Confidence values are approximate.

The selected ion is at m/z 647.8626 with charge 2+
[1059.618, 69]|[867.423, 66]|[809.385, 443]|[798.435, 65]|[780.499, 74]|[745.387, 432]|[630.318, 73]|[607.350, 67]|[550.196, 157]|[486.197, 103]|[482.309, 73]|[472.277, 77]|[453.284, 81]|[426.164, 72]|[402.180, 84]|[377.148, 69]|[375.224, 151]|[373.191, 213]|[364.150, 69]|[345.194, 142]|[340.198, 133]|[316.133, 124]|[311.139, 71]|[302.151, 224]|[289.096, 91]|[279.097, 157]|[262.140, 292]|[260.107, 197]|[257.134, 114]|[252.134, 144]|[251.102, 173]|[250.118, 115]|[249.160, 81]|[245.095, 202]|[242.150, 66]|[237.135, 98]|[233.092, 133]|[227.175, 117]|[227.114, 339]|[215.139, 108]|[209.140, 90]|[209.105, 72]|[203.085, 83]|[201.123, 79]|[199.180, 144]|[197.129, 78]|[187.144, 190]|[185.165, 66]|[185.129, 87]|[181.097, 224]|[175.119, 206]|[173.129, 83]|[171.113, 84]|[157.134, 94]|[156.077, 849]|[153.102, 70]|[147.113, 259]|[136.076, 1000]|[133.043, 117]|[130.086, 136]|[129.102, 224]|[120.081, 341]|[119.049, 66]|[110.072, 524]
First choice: M[+15.9949]PAAQTLLLLAH - probable, 95%
Formula: C58H99N15O16S
Error: -0.7 ppm
Explained intensity: 26%
Bonds covered: 7 of 11
Precursor neutral mass: 1293.711 Da
Interpreted peaks:
- Imm-H, 110.072
- y1, 156.077
- b2-CH4SO, 181.097
- y2-H2O, 209.105
- y2, 227.114
- b2, 245.095
- b3-CH4SO, 252.134
- b3, 316.133
- y3, 340.198
- y4, 453.284
- y7, 780.499

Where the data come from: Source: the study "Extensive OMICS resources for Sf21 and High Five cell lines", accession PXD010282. The study's record names Spodoptera frugiperda and Trichoplusia ni. Recorded for this sample: strain: Sf21; material: cells; extract: tryptic peptides, high pH reversed-phase prefractionated; method: MaxQuant Andromeda peak list, HCD FTMS. Digestion protease: trypsin. Charge deconvolution was applied to those fragments whose charge was readable.